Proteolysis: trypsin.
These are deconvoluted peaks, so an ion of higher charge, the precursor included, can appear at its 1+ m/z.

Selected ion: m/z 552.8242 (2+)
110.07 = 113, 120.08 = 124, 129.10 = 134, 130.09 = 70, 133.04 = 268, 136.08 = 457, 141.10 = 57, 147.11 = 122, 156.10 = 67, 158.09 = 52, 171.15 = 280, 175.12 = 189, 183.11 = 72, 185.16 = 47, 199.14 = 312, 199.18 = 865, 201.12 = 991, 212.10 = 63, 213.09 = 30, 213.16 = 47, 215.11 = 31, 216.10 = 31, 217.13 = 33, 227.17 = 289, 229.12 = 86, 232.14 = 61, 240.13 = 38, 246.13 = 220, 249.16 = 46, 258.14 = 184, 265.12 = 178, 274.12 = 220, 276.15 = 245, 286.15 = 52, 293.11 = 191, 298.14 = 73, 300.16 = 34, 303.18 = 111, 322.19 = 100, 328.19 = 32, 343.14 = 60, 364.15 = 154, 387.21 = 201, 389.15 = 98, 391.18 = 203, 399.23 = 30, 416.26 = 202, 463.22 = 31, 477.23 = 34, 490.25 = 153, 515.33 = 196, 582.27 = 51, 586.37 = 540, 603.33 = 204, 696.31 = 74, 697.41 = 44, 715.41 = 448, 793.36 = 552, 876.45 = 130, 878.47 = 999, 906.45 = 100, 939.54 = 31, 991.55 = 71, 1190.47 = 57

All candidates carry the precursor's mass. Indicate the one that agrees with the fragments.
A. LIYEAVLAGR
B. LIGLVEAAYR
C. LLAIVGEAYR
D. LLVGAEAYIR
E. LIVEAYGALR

A
Totals of matched b and y ions: 10 for A, 4 for B, 5 for C, 4 for D and 5 for E.

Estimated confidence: confident
Peak identities: 878.47 is y8, 199.18 is a2, 586.37 is y6, 136.08 is imm(Y), 715.41 is y7, 227.17 is b2, 416.26 is y4, 515.33 is y5, 293.11 is internal YE, 175.12 is y1, 265.12 is internal YE-CO, 364.15 is internal YEA, 303.18 is y3, 991.55 is y9, 232.14 is y2, 158.09 is y1-NH3, 286.15 is y3-NH3, 185.16 is internal VL-CO, 213.16 is internal VL, 300.16 is internal EAV, 477.23 is internal IYEA, 463.22 is internal YEAV, 215.11 is y2-NH3, 399.23 is y4-NH3